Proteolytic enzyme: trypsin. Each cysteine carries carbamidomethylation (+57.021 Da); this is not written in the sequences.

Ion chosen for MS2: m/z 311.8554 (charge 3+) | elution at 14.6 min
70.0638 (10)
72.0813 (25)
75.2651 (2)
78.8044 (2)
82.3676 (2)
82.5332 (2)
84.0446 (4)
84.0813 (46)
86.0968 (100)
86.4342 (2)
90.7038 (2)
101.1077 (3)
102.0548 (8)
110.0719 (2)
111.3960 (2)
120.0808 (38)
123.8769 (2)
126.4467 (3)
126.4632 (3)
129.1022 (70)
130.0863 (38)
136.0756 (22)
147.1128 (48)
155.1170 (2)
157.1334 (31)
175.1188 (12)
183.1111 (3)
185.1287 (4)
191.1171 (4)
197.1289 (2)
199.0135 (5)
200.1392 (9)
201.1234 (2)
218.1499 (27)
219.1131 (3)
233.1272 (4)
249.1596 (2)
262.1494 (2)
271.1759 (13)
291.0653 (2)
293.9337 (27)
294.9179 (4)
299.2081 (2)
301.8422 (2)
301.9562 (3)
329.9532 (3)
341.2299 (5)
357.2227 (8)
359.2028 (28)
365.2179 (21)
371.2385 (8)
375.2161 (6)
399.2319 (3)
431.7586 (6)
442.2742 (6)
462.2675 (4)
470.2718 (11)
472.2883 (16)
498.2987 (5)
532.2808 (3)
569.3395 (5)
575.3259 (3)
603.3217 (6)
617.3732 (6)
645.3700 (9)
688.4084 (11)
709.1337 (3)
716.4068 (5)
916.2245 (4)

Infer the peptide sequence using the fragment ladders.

For the precursor at m/z 311.8554 in charge state 3+, the neutral mass is 932.544 Da.

y ions: C-terminus first, starting mass water plus a proton (19.018):
y1 147.1128: +128.0950 = K
y2 218.1499: +71.0371 = A
y3 365.2179: +147.0680 = F
How far from the last y ion to MH+? 568.33 = a gap, not read here

b series | from N-terminus | start H+ (1.007):
b2 185.1287: +184.1214 = a gap consistent with A + L/I
b3 341.2299: +156.1012 = R
b4 470.2718: +129.0419 = E
b5 569.3395: +99.0677 = V
b6 716.4068: +147.0673 = F
Difference between MH+ less water and the last b ion: 199.13 = a gap consistent with A + K

Reading, N- to C-terminus: <gap 184.1214>REVFAK (unresolved stretches are given as masses).

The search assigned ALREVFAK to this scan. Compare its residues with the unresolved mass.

AL accounts for the 184.1214 gap (calc. 184.121).
The peptide's calculated mass is 932.544 Da.

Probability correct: 99%
Peak labels:
ion	m/z
immonium L/I	86.0968
y1-H2O	129.1022
y1	147.1128
immonium K-NH3	84.0813
y1-NH3	130.0863
immonium F	120.0808
a2	157.1334
y2	218.1499
immonium V	72.0813
y3	365.2179
b4	470.2718
a6	688.4084
y2-H2O	200.1392
immonium E	102.0548
y7 2+	431.7586
a4	442.2742
y6 2+	375.2161
b6	716.4068
b3	341.2299
b5	569.3395
immonium E-H2O	84.0446
b2	185.1287
internal FA-CO	191.1171
y5-H2O	575.3259
y3 2+	183.1111
internal LRE	399.2319
immonium K	101.1077
internal FA	219.1131
y2-NH3	201.1234